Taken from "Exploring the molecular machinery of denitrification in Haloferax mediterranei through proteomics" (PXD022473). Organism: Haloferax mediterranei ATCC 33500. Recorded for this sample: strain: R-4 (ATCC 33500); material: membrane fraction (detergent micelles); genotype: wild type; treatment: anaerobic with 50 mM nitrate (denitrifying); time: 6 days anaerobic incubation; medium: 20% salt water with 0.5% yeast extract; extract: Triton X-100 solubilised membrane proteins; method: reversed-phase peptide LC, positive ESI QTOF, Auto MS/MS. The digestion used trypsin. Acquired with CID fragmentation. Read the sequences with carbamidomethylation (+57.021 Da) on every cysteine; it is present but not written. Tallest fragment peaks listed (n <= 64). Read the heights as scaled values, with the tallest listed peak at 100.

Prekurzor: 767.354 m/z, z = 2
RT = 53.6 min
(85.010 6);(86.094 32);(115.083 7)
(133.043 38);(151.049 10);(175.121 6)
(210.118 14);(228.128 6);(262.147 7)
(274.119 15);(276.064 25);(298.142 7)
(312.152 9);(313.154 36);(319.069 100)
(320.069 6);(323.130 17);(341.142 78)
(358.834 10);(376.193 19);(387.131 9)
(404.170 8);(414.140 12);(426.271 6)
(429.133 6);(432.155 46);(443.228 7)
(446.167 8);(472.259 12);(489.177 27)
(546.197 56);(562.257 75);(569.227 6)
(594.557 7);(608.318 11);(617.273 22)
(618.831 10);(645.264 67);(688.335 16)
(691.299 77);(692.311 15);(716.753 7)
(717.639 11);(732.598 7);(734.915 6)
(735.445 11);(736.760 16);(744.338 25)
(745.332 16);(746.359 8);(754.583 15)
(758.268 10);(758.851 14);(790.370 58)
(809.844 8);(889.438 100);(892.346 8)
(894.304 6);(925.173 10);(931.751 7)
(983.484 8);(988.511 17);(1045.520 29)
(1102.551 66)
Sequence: (+43.01)-DCLGGVVVEGENSR
Match confidence: very likely, 90%
Modified residues: carbamylation on the N-terminus; Intensity explained: 65%; Bonds covered: 12 of 13; Taxon: Haloferax mediterranei; Order not fixed by the main ion series: G10-E11
Ions assigned: 175.121: y1, 262.147: y2, 376.193: y3, 562.257: y5, 691.299: y6, 790.370: y7, 889.438: y8, 988.511: y9, 1045.520: y10, 1102.551: y11, 608.318: y12++, 688.335: y13++, 319.069: b2, 432.155: b3, 489.177: b4, 546.197: b5, 645.264: b6, 744.338: b7, 414.140: b3-H2O, 617.273: a6, 274.119: int(CL), 86.094: imm. L/I, 133.043: imm. C(cam)